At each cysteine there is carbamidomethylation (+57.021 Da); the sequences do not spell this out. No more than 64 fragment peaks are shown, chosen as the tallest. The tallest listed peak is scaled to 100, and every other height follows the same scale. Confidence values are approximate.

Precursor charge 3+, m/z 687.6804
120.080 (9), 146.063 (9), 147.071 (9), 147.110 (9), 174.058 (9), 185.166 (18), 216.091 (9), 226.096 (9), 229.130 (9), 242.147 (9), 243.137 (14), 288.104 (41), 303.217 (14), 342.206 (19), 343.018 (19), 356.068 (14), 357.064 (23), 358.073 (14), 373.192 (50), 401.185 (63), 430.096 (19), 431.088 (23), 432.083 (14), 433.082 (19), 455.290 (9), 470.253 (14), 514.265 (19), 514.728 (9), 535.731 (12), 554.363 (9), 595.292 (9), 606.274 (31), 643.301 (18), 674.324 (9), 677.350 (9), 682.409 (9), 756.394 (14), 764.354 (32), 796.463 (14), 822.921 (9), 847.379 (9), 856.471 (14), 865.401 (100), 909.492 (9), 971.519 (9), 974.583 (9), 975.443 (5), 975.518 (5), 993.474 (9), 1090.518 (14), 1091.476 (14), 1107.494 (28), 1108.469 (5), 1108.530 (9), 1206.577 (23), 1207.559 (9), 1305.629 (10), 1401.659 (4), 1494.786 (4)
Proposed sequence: [+42.0106]-MNILELVVNQTSADNTTR
Est. probability: 0.99
Modifications: acetylation on the N-terminus
Formula: C85H145N25O32S
Error: -0.7 ppm
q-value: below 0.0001
Peak labels:
146.063: a1
174.058: b1
288.104: b2
373.192: a3
401.185: b3
514.265: b4
606.274: y5
643.301: b5
756.394: b6
764.354: y7
847.379: y8-H2O
865.401: y8
975.443: y9-H2O
993.474: y9
1107.494: y10
1206.577: y11
1305.629: y12

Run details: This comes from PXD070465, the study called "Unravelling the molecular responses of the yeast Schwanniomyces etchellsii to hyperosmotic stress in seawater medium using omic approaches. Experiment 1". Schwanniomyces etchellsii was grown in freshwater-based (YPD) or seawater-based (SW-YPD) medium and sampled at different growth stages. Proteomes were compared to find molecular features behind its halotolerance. Sample conditions: organism: Schwanniomyces etchellsii; strain: CECT 11406; material: yeast cells. The protease here was trypsin. Analysis was carried out on TripleTOF 6600+.